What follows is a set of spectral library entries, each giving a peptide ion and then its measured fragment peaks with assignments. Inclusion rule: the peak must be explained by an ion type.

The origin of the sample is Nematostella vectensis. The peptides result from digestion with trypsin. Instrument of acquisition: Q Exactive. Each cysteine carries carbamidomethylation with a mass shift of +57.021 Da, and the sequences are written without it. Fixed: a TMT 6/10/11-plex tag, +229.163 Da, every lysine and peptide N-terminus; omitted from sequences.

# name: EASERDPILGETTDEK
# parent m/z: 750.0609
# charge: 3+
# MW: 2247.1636
ProductMz	norm. int.	ion
112.087	8	immonium R-NH3
230.169	58	tag ion
359.211	12	b1
376.274	23	y1
505.316	42	y2
646.322	7	b4
721.390	11	y4
802.423	10	b5
822.436	14	y5
900.421	28	b6-NH3
917.449	100	b6
997.474	10	b7-NH3
1008.501	23	y7
1099.590	16	a8
1110.558	6	b8-NH3
1121.585	13	y8
1127.586	12	b8
1297.690	6	b10
1331.718	20	y10
1398.737	6	a11
1426.731	14	b11
1743.852	32	b14
1889.955	9	y15
Confidence: high